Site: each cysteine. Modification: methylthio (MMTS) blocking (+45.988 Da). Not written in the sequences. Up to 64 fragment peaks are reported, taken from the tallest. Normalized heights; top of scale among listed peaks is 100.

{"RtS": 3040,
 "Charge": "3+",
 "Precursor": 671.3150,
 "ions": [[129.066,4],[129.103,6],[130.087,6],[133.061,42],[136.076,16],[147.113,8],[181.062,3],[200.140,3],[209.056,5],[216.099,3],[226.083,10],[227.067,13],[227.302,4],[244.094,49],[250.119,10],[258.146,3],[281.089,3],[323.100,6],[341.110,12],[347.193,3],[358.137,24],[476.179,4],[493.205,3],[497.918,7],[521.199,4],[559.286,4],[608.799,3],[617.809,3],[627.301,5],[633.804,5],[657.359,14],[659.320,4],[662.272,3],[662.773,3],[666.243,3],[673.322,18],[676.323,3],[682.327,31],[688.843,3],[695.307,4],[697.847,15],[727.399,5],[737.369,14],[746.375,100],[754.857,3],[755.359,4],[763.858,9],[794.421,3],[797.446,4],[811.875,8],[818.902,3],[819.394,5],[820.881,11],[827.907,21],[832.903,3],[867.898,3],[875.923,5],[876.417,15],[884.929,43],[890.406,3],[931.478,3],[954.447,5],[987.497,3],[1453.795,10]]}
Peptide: no reliable match
Measured neutral mass: 2010.923 Da

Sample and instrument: Sample species: Arabidopsis thaliana. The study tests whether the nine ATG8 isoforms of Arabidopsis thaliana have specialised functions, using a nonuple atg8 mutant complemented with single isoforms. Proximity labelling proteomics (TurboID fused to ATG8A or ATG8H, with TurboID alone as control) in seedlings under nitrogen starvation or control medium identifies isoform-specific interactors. The sample: strain: Col-0; material: seedlings, 7-day-old; extract: streptavidin pull-down of biotinylated proteins, on-bead trypsin digest. The proteins were cleaved with trypsin. Peptides were fragmented with HCD and the spectra were recorded on Orbitrap Exploris 480.